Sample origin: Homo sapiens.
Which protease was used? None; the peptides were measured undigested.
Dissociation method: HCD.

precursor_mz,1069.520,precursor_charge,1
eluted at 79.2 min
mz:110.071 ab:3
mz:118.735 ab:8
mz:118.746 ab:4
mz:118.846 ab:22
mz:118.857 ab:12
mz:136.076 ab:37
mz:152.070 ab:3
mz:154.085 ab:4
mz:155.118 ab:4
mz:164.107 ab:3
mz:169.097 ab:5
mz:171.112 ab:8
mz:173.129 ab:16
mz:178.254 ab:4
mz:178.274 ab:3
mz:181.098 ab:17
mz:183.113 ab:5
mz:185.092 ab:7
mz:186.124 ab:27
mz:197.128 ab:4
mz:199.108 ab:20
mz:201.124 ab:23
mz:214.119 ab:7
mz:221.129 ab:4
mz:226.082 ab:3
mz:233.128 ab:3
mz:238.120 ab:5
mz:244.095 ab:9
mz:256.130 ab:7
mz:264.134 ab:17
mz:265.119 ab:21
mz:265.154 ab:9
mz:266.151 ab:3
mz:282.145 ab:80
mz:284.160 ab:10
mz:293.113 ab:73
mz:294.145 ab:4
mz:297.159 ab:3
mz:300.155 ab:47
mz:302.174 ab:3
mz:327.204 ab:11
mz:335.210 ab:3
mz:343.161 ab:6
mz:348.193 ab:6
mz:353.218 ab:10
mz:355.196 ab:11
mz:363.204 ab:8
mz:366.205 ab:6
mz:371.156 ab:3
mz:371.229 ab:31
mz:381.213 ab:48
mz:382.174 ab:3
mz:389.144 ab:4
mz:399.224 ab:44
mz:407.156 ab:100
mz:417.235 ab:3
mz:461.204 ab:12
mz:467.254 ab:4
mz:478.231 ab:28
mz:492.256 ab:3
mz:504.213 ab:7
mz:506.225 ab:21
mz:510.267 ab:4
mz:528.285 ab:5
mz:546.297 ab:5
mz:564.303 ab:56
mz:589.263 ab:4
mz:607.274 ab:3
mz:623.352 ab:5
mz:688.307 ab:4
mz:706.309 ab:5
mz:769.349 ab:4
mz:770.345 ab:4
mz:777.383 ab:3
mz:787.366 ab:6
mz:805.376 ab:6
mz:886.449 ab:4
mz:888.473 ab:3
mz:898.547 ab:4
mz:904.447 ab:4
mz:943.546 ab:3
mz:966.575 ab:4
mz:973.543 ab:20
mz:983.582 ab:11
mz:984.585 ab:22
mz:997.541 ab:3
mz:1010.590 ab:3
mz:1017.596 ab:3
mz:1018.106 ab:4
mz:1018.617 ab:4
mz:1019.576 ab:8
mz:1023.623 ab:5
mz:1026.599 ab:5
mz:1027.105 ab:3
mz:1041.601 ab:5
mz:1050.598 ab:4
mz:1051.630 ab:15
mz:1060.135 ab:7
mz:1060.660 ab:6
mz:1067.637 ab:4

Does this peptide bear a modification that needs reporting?
No, nothing to report.

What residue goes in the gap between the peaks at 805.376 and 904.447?
For a gap of 99.071, the match is valine (V), with residue mass 99.068.

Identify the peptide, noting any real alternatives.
{"YENVPTTVF": "99%"}

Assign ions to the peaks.
136.076 -> imm. Y | 265.119 -> a2 | 265.154 -> y2 | 282.145 -> int(PTT-H2O) | 284.160 -> int(TTV-H2O) | 293.113 -> b2 | 300.155 -> int(PTT) | 302.174 -> int(TTV) | 343.161 -> int(ENV) | 348.193 -> y3-H2O | 366.205 -> y3 | 399.224 -> int(VPTT) | 407.156 -> b3 | 467.254 -> y4 | 478.231 -> a4 | 506.225 -> b4 | 546.297 -> y5-H2O | 564.303 -> y5 | 777.383 -> a7 | 787.366 -> b7-H2O | 805.376 -> b7 | 904.447 -> b8

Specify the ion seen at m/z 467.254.
That peak, m/z 467.254, is y4: the last 4 residues (TTVF), charge 1+.

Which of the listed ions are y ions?
y2, y3, y4 and y5.